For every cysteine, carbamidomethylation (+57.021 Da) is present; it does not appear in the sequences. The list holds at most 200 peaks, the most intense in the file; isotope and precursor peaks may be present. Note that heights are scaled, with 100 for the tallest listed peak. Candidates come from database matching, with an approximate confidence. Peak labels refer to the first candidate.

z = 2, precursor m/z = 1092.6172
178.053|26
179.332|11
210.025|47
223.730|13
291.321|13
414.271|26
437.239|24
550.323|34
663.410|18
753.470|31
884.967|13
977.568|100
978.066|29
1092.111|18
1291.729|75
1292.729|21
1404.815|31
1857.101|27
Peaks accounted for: 414.271 y4, 437.239 internal PPEL, 550.323 internal PPELI, 663.410 internal PPELIL, 753.470 y8, 977.568 y19++, 978.066 y19++ isotope, 1291.729 y13, 1292.729 y13 isotope, 1404.815 y14, 1857.101 y18
Rank 1: ETPPELILPDNVLPGGKPVAK
Confidence: 0.90
Mods: none | Formula: C100H166N24O30 | Calculated mass: 2183.2202 Da | Error: -0.1 ppm | Bonds covered: 6 of 20 | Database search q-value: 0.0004 | Protein: Gamma carbonic anhydrase 2, mitochondrial (GAMMACA2, Q9C6B3) | Location: 251-271 | Neutral mass: 2183.220 Da

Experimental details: The sample originates from Arabidopsis thaliana. Recorded for this sample: material: flowers, immunoprecipitated. Peptides were generated by digestion with trypsin. The instrument used was Q Exactive.